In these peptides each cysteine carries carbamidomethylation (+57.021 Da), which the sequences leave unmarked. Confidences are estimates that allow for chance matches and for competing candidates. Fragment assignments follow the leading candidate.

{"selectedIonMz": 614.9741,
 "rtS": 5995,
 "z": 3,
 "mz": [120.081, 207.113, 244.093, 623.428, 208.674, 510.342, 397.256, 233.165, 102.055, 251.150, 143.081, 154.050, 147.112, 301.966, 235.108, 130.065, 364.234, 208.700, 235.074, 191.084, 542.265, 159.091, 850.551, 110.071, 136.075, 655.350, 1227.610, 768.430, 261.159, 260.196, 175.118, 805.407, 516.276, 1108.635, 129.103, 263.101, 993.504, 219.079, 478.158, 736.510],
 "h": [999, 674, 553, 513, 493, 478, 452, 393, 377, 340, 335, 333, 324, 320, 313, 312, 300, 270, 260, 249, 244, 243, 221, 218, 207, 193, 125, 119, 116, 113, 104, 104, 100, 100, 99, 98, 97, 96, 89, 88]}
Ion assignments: imm E = 102.06 | imm H = 110.07 | y1-18 = 129.10 | y1 = 147.11 | imm W = 159.09 | b2 = 235.07 | y2 = 260.20 | internal LIH = 364.23 | y3 = 397.26 | b4 = 478.16 | y4 = 510.34 | y5 = 623.43 | y6 = 736.51 | y7 = 850.55 | y9 = 1108.64
Possible sequences:
#1 SM[+15.9949]ENWAEENLLIHLK	secure, 99%
Mods: oxidation on M2
Molecular formula: C81H127N21O26S
Calculated mass: 1841.8982 Da
Precursor mass error: +1.2 ppm
Bond coverage: 10 of 14
Order not shown by the fragments: S1-M2, E3-N4, W5-A6

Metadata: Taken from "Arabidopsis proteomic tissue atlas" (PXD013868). Organism of origin: Arabidopsis thaliana. Experimental condition: strain: Columbia-0; genotype: wild type. Protein digestion was performed with trypsin. Instrument and fragmentation method: Q Exactive HF, HCD.